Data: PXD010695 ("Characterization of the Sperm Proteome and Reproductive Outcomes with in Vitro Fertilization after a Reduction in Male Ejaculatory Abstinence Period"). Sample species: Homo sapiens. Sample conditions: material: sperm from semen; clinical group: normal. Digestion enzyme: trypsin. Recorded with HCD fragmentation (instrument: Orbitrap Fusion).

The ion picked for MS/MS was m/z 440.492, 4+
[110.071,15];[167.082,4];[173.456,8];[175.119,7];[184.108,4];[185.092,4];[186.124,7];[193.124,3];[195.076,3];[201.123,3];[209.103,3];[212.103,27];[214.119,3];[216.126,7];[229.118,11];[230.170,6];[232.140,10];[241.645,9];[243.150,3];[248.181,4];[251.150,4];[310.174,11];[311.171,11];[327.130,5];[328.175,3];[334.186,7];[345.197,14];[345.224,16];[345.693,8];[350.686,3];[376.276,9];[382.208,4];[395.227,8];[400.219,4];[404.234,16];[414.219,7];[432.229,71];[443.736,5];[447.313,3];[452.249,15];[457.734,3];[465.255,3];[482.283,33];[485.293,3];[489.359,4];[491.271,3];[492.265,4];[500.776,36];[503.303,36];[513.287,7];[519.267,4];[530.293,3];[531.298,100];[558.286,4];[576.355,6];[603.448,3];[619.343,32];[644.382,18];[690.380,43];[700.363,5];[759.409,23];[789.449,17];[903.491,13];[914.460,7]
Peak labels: 110.071 imm(H) | 175.119 y1 | 184.108 internal-PN-CO | 186.124 internal-NV-CO | 201.123 internal-LD-CO | 209.103 internal-AH | 212.103 internal-PN | 214.119 internal-NV | 229.118 internal-LD | 230.170 cleaved tag | 232.140 y2 | 241.645 y4(2+) | 251.150 internal-HL | 310.174 y5(2+) | 311.171 internal-PNV | 327.130 internal-DPN | 334.186 y9(3+) | 345.197 b1 | 345.224 y3 | 345.693 y6(2+) | 382.208 internal-PNVA | 395.227 y7(2+) | 404.234 a2 | 414.219 b2-H2O | 432.229 b2 | 443.736 y8-NH3(2+) | 452.249 y8(2+) | 465.255 y4-NH3 | 482.283 y4 | 492.265 y9-NH3(2+) | 500.776 y9(2+) | 503.303 a3 | 513.287 b3-H2O | 519.267 internal-PNVAH | 531.298 b3 | 558.286 y10(2+) | 619.343 y5 | 644.382 b4 | 690.380 y6 | 759.409 b5 | 789.449 y7 | 903.491 y8
Call: [TMT6plex]-DSVLDPNVAHHLGR
Estimated probability: 99%
Other candidates: -
Mods: a TMT 6/10/11-plex tag on the N-terminus
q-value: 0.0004
Protein match: Tektin-like protein 1 (TEKTL1, Q8IYK2)
Observed mass: 1757.939 Da
Residues the ladder does not order: none